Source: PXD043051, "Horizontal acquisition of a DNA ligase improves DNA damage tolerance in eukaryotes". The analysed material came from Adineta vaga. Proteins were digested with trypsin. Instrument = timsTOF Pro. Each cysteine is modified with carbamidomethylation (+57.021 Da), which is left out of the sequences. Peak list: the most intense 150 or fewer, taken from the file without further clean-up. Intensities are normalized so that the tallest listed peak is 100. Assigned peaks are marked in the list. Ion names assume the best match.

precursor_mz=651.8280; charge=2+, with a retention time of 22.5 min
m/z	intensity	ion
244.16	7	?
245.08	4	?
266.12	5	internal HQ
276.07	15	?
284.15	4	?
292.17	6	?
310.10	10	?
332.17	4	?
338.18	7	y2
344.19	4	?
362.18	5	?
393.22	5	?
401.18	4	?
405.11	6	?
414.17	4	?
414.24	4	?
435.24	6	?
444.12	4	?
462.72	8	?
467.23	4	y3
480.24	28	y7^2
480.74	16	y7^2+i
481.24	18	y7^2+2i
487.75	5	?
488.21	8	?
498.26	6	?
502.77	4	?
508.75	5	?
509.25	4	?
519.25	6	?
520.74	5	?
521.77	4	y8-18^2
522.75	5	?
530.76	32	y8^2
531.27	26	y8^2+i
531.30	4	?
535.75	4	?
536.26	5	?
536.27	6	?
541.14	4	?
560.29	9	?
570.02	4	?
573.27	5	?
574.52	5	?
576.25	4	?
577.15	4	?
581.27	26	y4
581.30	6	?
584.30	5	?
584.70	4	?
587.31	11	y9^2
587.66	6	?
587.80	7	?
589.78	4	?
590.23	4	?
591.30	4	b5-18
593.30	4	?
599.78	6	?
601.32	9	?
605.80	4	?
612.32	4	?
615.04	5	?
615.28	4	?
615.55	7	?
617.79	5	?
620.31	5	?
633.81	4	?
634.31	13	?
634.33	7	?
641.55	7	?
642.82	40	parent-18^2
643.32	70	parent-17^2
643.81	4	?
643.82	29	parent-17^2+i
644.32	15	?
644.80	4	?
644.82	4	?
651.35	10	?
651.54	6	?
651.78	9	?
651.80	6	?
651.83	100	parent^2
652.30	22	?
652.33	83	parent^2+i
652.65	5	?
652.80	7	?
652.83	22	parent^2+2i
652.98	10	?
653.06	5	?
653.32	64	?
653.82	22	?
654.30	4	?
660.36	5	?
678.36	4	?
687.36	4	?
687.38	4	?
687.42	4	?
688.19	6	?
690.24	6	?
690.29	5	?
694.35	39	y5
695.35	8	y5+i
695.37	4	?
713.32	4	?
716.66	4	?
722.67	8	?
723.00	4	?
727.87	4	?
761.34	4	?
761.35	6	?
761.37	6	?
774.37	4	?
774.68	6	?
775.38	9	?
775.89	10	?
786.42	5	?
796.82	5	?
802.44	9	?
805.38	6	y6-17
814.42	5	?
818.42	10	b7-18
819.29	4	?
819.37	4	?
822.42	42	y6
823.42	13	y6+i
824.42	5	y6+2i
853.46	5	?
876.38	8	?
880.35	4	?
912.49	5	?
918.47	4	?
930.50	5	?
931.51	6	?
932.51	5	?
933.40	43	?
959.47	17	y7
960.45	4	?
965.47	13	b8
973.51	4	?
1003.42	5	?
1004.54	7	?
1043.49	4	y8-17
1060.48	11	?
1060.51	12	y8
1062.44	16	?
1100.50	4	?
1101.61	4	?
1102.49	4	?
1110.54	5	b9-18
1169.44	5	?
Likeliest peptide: ELTHQLNEYR - 99%
Mods: none; Molecular formula: C56H87N17O19; Theoretical neutral mass: 1301.6364 Da; Bond coverage: 8 of 9; Precursor neutral mass: 1301.641 Da